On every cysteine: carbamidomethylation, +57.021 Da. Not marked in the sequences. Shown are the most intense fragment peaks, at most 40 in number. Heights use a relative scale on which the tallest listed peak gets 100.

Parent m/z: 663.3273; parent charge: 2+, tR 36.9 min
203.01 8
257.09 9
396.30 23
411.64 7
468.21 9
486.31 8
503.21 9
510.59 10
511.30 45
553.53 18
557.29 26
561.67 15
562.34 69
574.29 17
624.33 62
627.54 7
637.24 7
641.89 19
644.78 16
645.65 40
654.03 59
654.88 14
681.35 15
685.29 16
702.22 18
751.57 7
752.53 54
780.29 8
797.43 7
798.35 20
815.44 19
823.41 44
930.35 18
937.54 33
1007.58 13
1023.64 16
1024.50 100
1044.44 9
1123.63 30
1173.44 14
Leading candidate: AMVSNAQLDNEK(+6) [99%]
Modifications: a heavy SILAC label on K12 | Formula: C47[13C]6H90N16O21S | Cleavages seen: 10 of 11 | Order not fixed by the main ion series: A1-M2
Peak labels: 203.01 = b2, 396.30 = y3, 486.31 = b5-NH3, 503.21 = b5, 511.30 = y4, 553.53 = y10-H2O^2, 557.29 = b6-NH3, 562.34 = y10^2, 574.29 = b6, 624.33 = y5, 654.03 = parent-H2O^2, 685.29 = b7-NH3, 702.22 = b7, 752.53 = y6, 797.43 = b8-H2O, 798.35 = b8-NH3, 815.44 = b8, 823.41 = y7, 930.35 = b9, 937.54 = y8, 1007.58 = y9-NH3, 1024.50 = y9, 1044.44 = b10, 1123.63 = y10, 1173.44 = b11

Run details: Species sampled: Mus musculus. Experimental condition: strain: TtT/GF; material: cultured cells; silac mix: vehicle (light) and TGFβ (heavy); fraction: fraction 4. Peptides were produced with trypsin as the protease. Instrument = LTQ Orbitrap. Fragment tolerance: 0.5 m/z.